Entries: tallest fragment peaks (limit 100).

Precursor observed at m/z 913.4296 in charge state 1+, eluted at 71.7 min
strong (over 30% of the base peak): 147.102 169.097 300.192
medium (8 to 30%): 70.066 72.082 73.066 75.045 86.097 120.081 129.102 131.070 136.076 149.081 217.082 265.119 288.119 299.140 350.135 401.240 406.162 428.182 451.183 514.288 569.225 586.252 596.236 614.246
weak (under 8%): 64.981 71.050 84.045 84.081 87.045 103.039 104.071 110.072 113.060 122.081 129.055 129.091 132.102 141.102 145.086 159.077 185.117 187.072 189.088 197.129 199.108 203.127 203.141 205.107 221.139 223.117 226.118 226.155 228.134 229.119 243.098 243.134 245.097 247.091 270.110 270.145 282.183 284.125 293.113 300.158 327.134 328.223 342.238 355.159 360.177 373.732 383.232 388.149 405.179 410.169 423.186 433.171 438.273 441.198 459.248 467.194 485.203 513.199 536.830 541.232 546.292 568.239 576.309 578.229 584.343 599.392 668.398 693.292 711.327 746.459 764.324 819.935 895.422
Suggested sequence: GEYYTPAL, firm
Calculated mass: 912.4229 Da
Precursor mass error: -0.6 ppm
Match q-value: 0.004
Measured neutral mass: 912.422 Da
Annotated peaks: 132.102 is y1, 203.141 is y2, 300.192 is y3, 401.240 is y4, 187.072 is b2, 350.135 is b3, 513.199 is b4, 614.246 is b5, 282.183 is y3-H2O, 383.232 is y4-H2O, 546.292 is y5-H2O, 596.236 is b5-H2O, 693.292 is b6-H2O, 764.324 is b7-H2O, 159.077 is a2, 485.203 is a4, 586.252 is a5, 895.422 is precursor-H2O, 270.145 is int TPA, 410.169 is int YYT-H2O, 428.182 is int YYT, 70.066 is imm. P, 84.045 is imm. E-H2O, 86.097 is imm. L/I, 136.076 is imm. Y

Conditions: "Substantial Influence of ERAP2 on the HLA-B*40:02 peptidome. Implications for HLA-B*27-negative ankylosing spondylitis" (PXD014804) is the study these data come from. The sample comes from Homo sapiens. The peptides under study were measured in the absence of a protease digestion step. Fragmentation was carried out by HCD, with Q Exactive as the instrument.